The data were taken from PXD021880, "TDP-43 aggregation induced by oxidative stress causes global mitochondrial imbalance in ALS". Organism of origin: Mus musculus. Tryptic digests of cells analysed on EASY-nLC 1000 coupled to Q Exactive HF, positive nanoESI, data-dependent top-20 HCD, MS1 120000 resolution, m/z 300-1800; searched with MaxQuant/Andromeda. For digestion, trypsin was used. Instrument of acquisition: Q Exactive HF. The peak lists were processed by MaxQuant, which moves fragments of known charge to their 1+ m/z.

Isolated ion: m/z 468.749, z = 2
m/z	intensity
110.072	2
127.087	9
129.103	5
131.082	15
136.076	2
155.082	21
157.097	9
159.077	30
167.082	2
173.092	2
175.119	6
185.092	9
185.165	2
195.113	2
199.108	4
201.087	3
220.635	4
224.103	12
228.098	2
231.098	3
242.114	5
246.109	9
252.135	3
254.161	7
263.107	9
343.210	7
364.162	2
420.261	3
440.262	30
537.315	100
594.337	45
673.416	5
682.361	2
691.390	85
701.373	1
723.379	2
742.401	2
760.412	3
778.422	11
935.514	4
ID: SASPGPPPAR, 99%
Formula: C40H65N13O13; Monoisotopic mass: 935.4825 Da; Intensity explained: 87%; Protein match: Splicing factor, arginine/serine-rich 19 (Scaf1, Q5U4C3); Residues: 491-500; Neutral mass: 935.483 Da; Stretches of unproven order: S1-A2, P8-A9
Fragment assignments: 127.087 int PG-CO, 131.082 a2+, 155.082 int PG, 157.097 int SP-CO, 159.077 b2+, 167.082 int SP-H2O, 175.119 y1+, 185.092 int SP, 195.113 int PP, 224.103 int SPG-H2O, 228.098 b3-H2O+, 242.114 int SPG, 246.109 b3+, 252.135 int PGP, 343.210 y3+, 440.262 y4+, 537.315 y5+, 594.337 y6+, 691.390 y7+, 760.412 y8-H2O+, 778.422 y8+